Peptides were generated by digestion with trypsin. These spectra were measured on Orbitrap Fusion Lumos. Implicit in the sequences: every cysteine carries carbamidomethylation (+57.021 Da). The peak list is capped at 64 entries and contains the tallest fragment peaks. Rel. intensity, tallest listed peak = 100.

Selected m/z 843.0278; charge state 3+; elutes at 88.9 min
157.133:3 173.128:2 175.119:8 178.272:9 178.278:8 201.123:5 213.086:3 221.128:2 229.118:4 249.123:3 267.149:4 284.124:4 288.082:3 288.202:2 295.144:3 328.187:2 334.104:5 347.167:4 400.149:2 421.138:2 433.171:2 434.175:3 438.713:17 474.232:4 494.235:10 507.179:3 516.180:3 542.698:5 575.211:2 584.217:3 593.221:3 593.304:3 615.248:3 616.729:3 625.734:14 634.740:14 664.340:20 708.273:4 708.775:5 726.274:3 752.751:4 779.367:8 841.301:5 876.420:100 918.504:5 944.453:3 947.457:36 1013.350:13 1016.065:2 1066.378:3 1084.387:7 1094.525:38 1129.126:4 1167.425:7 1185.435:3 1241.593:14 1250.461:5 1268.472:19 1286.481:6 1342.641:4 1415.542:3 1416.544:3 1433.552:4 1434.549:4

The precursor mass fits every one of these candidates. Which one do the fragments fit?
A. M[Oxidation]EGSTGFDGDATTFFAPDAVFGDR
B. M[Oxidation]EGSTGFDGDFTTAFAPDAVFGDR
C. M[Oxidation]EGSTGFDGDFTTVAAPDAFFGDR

Option: A; peptide: M[Oxidation]EGSTGFDGDATTFFAPDAVFGDR.

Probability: 99%
Ion assignments:
* 175.119 = y1
* 213.086 = b2-CH4SO
* 221.128 = int(TF-CO)
* 249.123 = int(TF)
* 267.149 = int(FF-CO)
* 284.124 = int(APD)
* 288.082 = int(DGD)
* 295.144 = int(FF)
* 334.104 = b3
* 347.167 = y3
* 421.138 = b4
* 438.713 = y8++
* 474.232 = y9++
* 494.235 = y4
* 593.304 = y5
* 664.340 = y6
* 726.274 = b7
* 779.367 = y7
* 841.301 = b8
* 876.420 = y8
* 947.457 = y9
* 1013.350 = b10
* 1066.378 = b11-H2O
* 1084.387 = b11
* 1094.525 = y10
* 1167.425 = b12-H2O
* 1185.435 = b12
* 1241.593 = y11
* 1268.472 = b13-H2O
* 1286.481 = b13
* 1342.641 = y12
* 1415.542 = b14-H2O
* 1416.544 = b14-H2O iso1
* 1433.552 = b14
* 1434.549 = b14 iso1